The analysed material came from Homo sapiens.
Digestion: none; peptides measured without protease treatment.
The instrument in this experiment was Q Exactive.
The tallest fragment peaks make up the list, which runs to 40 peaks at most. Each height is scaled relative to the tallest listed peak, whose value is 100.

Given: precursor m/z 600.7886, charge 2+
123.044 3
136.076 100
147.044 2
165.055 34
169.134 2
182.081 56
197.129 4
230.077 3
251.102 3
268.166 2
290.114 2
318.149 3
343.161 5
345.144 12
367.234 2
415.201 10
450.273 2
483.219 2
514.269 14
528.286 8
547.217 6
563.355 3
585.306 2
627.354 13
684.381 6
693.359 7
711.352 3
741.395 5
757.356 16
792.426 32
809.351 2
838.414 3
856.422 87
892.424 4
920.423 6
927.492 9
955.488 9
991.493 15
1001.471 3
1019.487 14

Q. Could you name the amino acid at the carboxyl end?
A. The residue is tyrosine (Y).

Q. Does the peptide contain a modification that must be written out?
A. Yes, report oxidation on M5.

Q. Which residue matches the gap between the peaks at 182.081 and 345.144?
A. Between the peaks lies a gap of 163.063, matching tyrosine (Y), for which the residue mass is 163.063.

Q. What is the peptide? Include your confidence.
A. VPIGM(ox)LGGDYY - strong

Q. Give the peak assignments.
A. 136.076 -> imm(Y), 169.134 -> a2, 182.081 -> y1, 197.129 -> b2, 230.077 -> internal-GGD, 268.166 -> internal-PIG, 318.149 -> internal-IGM(ox), 343.161 -> internal-LGGD, 345.144 -> y2, 367.234 -> b4, 415.201 -> internal-PIGM(ox), 450.273 -> b5-CH4SO, 514.269 -> b5, 528.286 -> internal-PIGM(ox)L, 563.355 -> b6-CH4SO, 585.306 -> internal-PIGM(ox)LG, 627.354 -> b6, 684.381 -> b7, 741.395 -> b8, 792.426 -> b9-CH4SO, 838.414 -> b9-H2O, 856.422 -> b9, 955.488 -> b10-CH4SO, 991.493 -> a10, 1001.471 -> b10-H2O, 1019.487 -> b10

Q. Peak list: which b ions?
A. b2, b4, b5, b6, b7, b8, b9 and b10.

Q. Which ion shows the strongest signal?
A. Peak m/z 136.076 -> imm(Y): the immonium ion of tyrosine.